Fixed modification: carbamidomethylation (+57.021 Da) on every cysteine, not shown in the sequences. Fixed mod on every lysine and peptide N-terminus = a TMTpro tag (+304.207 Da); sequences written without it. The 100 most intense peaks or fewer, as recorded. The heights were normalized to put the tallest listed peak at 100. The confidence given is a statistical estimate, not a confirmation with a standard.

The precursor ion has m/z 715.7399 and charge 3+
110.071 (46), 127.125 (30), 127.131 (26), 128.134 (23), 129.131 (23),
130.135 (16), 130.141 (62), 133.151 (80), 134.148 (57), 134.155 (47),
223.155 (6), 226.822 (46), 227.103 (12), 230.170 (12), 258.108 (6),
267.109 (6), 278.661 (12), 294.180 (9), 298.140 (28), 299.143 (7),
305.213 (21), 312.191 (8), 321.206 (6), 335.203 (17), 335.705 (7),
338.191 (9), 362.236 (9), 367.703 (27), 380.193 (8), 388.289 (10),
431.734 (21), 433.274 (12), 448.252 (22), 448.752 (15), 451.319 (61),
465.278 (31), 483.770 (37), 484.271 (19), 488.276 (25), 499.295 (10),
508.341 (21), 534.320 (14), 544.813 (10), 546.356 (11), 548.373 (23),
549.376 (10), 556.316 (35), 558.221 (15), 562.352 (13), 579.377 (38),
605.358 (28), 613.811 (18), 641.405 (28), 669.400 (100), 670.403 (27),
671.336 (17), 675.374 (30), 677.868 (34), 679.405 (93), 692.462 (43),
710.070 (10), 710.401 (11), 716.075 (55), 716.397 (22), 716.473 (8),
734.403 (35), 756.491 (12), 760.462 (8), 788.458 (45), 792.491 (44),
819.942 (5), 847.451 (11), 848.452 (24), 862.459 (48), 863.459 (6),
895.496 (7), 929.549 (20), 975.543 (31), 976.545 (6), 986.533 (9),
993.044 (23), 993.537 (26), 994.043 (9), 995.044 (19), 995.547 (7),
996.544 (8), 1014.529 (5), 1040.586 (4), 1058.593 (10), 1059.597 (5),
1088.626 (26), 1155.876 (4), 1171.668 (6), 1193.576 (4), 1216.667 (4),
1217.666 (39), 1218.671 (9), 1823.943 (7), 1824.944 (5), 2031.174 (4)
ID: GHGIPEAMENILQK (very high, 99%)
Calculated mass: 2144.1909 Da
Intensity explained: 46%
Backbone bonds with an ion: 10 of 13
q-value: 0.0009
Neutral mass: 2144.198 Da
Ion assignments: Imm-H 110.071, reporter ion 127.125, reporter ion 127.131, reporter ion 128.134, reporter ion 129.131, reporter ion 130.135, reporter ion 130.141, reporter ion 133.151, reporter ion 134.148, reporter ion 134.155, b3 2+ 278.661, int(PEA) 298.140, int(PEA) isotope 299.143, cleaved tag 305.213, b4 2+ 335.203, b4 2+ isotope 335.705, b1 362.236, b6 2+ 448.252, b6 2+ isotope 448.752, y1 451.319, b7 2+ 483.770, b7 2+ isotope 484.271, b2 499.295, b3 556.316, int(PEAME) 558.221, y2-NH3 562.352, y2 579.377, b9 2+ 613.811, a4 641.405, b4 669.400, b4 isotope 670.403, y3 692.462, b6 895.496

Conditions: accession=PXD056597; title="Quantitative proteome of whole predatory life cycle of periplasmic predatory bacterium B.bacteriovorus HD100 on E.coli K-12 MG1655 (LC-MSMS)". Material from Bdellovibrio bacteriovorus HD100 was analysed. The sample: strain: HD100 and K-12 MG1655; material: cell pellet; genotype: wild type; medium: Ca/HEPES buffer. Digestion protease: trypsin. Tandem mass spectra were obtained on Orbitrap Fusion Lumos.